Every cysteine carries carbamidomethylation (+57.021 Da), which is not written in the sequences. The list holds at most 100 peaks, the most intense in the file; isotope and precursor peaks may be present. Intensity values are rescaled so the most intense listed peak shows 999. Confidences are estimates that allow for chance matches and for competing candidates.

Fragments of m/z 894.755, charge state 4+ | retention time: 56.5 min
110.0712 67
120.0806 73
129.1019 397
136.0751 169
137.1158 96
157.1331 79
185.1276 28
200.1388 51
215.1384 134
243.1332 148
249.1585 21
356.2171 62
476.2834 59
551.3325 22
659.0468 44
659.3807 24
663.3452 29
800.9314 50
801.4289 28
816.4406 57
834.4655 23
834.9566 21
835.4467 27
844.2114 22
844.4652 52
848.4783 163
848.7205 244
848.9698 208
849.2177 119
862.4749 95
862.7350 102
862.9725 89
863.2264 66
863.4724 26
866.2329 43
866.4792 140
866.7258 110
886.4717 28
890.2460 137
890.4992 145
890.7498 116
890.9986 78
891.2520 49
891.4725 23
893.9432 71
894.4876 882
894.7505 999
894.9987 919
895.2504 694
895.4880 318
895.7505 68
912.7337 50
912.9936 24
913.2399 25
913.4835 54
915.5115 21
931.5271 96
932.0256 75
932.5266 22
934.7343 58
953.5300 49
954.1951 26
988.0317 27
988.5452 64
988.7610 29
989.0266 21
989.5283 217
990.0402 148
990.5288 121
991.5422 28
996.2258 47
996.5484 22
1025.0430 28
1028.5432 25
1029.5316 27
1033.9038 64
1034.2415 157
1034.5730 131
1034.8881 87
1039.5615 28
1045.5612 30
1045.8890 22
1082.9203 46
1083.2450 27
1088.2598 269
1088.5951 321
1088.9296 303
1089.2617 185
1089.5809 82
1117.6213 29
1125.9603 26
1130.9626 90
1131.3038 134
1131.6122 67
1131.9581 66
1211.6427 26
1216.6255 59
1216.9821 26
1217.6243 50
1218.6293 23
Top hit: LAKYNQLLRIEEELGSKAKFAGRNFRNPLAK via the M+1 peak
Assignment confidence: 0.60
Close rivals: none close
Peak identities: 120.0806 [Imm-F] | 129.1019 [y1-18] | 136.0751 [Imm-Y] | 157.1331 [a2] | 185.1276 [b2] | 200.1388 [y2-18] | 476.2834 [b4] | 659.0468 [y18^3] | 659.3807 [y18^3 M+1] | 800.9314 [b13^2] | 801.4289 [b13^2 M+1] | 848.4783 [b14-18^2] | 848.9698 [b14-17^2] | 866.2329 [y30^4] | 866.4792 [y30^4 M+1] | 866.7258 [y30^4 M+2] | 890.2460 [prec-17^4] | 890.4992 [prec-17^4 M+1] | 890.7498 [prec-17^4 M+2] | 890.9986 [prec-17^4 M+3] | 915.5115 [y24^3] | 931.5271 [y17^2] | 932.0256 [y17^2 M+1] | 932.5266 [y17^2 M+2] | 1033.9038 [y27^3] | 1034.2415 [y27^3 M+1] | 1034.5730 [y27^3 M+2] | 1088.2598 [y28^3] | 1088.5951 [y28^3 M+1] | 1088.9296 [y28^3 M+2] | 1089.2617 [y28^3 M+3] | 1130.9626 [y29^3] | 1131.3038 [y29^3 M+1]

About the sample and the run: Taxon: Homo sapiens. Conditions of this sample: material: cell lysate; method: SILAC, Q Exactive; silac pair: MCF-10A vs MCF-7. Enzymatic digestion was performed using trypsin. The spectra were recorded with HCD fragmentation.